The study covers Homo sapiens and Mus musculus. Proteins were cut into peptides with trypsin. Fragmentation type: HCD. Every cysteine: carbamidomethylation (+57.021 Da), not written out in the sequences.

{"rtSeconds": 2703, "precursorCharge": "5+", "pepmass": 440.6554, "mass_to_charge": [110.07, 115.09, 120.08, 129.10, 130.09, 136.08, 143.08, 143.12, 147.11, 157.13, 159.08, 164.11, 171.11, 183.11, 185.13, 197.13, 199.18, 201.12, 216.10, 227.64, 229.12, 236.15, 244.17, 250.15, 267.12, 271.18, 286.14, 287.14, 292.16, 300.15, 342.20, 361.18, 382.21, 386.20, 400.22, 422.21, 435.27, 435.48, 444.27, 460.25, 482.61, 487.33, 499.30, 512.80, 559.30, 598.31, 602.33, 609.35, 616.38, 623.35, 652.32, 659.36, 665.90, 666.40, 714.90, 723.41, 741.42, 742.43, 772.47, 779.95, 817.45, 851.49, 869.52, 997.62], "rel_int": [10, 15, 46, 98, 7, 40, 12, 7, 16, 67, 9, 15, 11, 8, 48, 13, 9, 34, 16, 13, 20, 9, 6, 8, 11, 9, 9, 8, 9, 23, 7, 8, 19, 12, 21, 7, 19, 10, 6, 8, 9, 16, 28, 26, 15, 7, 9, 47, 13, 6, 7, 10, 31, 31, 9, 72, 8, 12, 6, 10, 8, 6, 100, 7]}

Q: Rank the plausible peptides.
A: IASQVAALDLGYKPGVEAIRK
Posterior probability: 99%

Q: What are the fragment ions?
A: 115.09: int. AA-CO, 129.10: y1-H2O, 130.09: y1-NH3, 136.08: immonium Y, 143.08: int. AA, 143.12: int. VA-CO, 147.11: y1, 157.13: a2, 159.08: int. AS, 171.11: int. VA, 185.13: b2, 201.12: int. LD-CO, 216.10: int. SQ, 229.12: int. LD, 244.17: y4^2, 286.14: int. DLG, 287.14: int. ASQ, 292.16: int. YK, 300.15: int. ALD, 342.20: int. LDL, 382.21: b4-H2O, 386.20: int. ASQV, 400.22: b4, 435.27: y8^2, 444.27: y12^3, 482.61: y13^3, 487.33: y4, 609.35: y11^2, 616.38: y5, 623.35: b7-H2O, 665.90: y12^2, 666.40: y12^2 iso1, 714.90: y13-NH3^2, 723.41: y13^2, 772.47: y7, 779.95: y14^2, 869.52: y8, 997.62: y9

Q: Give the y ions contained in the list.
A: y1, y4, y5, y7, y8, y9, y11, y12, y13 and y14.

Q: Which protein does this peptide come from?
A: NADH-ubiquinone oxidoreductase 75 kDa subunit, mitochondrial (NDUFS1, P28331, Homo sapiens), residues 519 to 539; it is shared, with other genes numbering 1.

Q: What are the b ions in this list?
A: b2 and b4.